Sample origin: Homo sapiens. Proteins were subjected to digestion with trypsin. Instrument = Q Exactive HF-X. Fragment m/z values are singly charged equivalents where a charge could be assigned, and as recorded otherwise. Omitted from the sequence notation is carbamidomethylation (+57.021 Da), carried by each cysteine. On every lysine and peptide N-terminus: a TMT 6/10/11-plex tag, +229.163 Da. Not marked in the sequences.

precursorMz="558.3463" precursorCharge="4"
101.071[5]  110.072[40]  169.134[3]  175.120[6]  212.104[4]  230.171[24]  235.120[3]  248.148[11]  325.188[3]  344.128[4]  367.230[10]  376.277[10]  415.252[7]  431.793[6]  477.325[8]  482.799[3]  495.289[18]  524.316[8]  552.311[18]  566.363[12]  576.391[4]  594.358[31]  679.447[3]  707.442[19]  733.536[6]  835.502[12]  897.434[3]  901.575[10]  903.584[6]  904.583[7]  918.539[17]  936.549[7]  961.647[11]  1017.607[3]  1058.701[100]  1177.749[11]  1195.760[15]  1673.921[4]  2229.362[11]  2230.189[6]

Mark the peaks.
376.277 = y(1) +K | 733.536 = y(2) +K | 431.793 = y(3)^2+ +E | 961.647 = y(4) +V | 1058.701 = y(5) +P | 1195.760 = y(6) +H | 367.230 = b(1) +H | 495.289 = b(2) +Q | 248.148 = b(2)^2+ | 594.358 = b(3) +V | 707.442 = b(4) +I | 835.502 = b(5) +Q | 936.549 = b(6) +T | 1177.749 = y(6)-H2O | 918.539 = b(6)-H2O | 1017.607 = b(7)-H2O | 566.363 = a(3) | 679.447 = a(4) | 235.120 = internal HP | 101.071 = Q immonium | 110.072 = H immonium | 230.171 = tag ion

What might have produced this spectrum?
HQVIQTVHPVEKK
Chance of being right: 0.99